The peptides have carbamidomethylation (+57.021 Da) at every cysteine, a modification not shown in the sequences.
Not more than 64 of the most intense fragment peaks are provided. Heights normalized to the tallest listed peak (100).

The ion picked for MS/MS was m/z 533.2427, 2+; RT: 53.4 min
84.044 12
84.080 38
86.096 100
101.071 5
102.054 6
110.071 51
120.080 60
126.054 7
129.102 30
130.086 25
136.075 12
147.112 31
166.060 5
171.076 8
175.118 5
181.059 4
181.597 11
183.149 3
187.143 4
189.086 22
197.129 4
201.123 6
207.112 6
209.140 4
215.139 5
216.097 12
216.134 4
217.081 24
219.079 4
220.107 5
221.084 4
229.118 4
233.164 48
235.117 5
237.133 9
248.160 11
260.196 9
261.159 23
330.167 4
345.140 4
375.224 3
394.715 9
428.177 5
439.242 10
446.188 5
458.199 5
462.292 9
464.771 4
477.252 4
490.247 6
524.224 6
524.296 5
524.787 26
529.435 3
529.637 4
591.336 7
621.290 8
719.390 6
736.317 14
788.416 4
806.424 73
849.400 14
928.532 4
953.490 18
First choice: SEIDMN[Deamidated]DIK
Estimated confidence: confident
Mods: deamidation on N6
Chemical formula: C43H72N10O19S
Theoretical neutral mass: 1064.4696 Da
Protein: Annexin A1 (ANXA1, P04083)
Position in protein: 304-312
Species: Homo sapiens
Annotated peaks:
immonium L/I 86.10
immonium K-NH3 84.08
y1 147.11
y1-H2O 129.10
y1-NH3 130.09
b2 217.08
a2 189.09
y7 849.40
y6 736.32
immonium E-H2O 84.04
y2 260.20
y5 621.29
y4 490.25
immonium E 102.05
b3 330.17
y3 375.22

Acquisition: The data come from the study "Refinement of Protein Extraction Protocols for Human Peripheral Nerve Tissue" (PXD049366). Sample from Homo sapiens. Recorded for this sample: material: sural nerve tissue, fresh frozen; extract: RIPA buffer then 8 M urea, Bullet Blender; dose: 4700 µg tissue. The peptides result from digestion with trypsin. Instrument: Orbitrap Eclipse; fragmentation: HCD.